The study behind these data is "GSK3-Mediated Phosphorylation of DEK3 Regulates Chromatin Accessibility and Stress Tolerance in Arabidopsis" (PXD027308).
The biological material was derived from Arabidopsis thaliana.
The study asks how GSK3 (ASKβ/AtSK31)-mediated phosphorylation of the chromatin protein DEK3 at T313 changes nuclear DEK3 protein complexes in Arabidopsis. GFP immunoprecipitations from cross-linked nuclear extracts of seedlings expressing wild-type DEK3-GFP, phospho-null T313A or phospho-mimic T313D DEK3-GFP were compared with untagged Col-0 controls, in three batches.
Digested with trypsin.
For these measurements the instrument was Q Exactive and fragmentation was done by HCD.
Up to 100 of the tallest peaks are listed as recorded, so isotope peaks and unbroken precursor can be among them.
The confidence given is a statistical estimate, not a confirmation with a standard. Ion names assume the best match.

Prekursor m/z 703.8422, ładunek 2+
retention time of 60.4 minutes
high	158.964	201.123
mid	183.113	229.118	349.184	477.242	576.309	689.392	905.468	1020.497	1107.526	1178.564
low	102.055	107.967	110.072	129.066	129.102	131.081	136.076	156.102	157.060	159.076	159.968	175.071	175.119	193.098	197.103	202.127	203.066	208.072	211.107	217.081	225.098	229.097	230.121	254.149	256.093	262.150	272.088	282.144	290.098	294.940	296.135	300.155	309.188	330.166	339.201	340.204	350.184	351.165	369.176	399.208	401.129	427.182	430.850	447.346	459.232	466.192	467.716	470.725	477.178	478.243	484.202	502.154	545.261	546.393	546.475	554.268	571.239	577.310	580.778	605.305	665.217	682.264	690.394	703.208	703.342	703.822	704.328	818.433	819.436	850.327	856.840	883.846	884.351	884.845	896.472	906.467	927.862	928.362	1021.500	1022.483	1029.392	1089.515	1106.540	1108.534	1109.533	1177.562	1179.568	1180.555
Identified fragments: y1 +R (175.119), y2 +S (262.150), y3 +S (349.184), y4 +Q (477.242), y5 +V (576.309), y6 +L (689.392), y7 +E (818.433), y8 +S (905.468), y9 +N(+0.98) (1020.497), y10 +S (1107.526), y10++ (554.268), y11 +A (1178.564), b2 +EV (229.118), b3 +A (300.155), y4-H2O (459.232), y10-H2O (1089.515), y10-H2O++ (545.261), y11-H2O++ (580.778), b2-H2O (211.107), b3-H2O (282.144), b4-H2O (369.176), b5-H2O (484.202), b6-H2O (571.239), a1 (102.055), a2 (201.123), internal-AS-CO (131.081), internal-SS-H2O (157.060), internal-AS (159.076), internal-SS (175.071), internal-SN(+0.98) (203.066), internal-SE (217.081), internal-SN(+0.98)S-H2O (272.088), internal-SN(+0.98)S (290.098), internal-SEL (330.166), a2 isotope (202.127), b2 isotope (230.121), y3 isotope (350.184), y4 isotope (478.243), y5 isotope (577.310), y6 isotope (690.394), y7 isotope (819.436), y8 isotope (906.467), y9 isotope (1021.500), y10 isotope (1108.534), y10 2nd isotope (1109.533), y11 isotope (1179.568)
Rank 1: EVASN(+0.98)SELVQSSR (0.99)
Elemental formula: C56H95N17O25
Intensity explained: 60%
Bond coverage: 11 of 12
Protein match: Keratin, type I cytoskeletal 16 (KRT16, P08779)
Order taken from the database: E1-V2